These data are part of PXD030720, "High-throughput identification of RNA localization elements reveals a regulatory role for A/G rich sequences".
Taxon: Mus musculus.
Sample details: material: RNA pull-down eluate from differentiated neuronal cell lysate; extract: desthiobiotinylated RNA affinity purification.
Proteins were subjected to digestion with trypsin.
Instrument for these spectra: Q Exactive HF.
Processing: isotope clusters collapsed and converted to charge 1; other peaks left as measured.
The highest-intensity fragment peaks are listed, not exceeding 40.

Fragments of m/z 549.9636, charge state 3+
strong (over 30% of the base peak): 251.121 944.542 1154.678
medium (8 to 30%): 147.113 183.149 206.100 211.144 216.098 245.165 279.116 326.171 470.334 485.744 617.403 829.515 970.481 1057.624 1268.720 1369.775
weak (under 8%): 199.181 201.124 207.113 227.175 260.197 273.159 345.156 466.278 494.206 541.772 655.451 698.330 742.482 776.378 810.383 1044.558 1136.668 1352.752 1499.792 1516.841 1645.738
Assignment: MFTNPLDSSGKPLLK (very high)
Modifications: none; Elemental formula: C74H122N18O22S; Calculated mass: 1646.8702 Da; Error: -0.7 ppm; Share of listed intensity explained: 74%; Protein match: Cap-specific mRNA (nucleoside-2'-O-)-methyltransferase 1 (Cmtr1, Q9DBC3); Protein's organism: Mus musculus; Neutral mass: 1646.869 Da; Stretches of unproven order: G10-K11, P12-L13
Interpreted peaks: 1154.678 [y11], 251.121 [a2], 944.542 [y9], 470.334 [y4], 829.515 [y8], 1369.775 [y13], 183.149 [internal PL-CO], 326.171 [internal PLD], 279.116 [b2], 1268.720 [y12], 147.113 [y1], 211.144 [internal PL], 1057.624 [y10], 216.098 [internal TN], 742.482 [y7], 1516.841 [y14], 655.451 [y6], 1136.668 [y11-H2O], 260.197 [y2], 1352.752 [y13-NH3], 227.175 [internal LL], 199.181 [internal LL-CO], 494.206 [b4]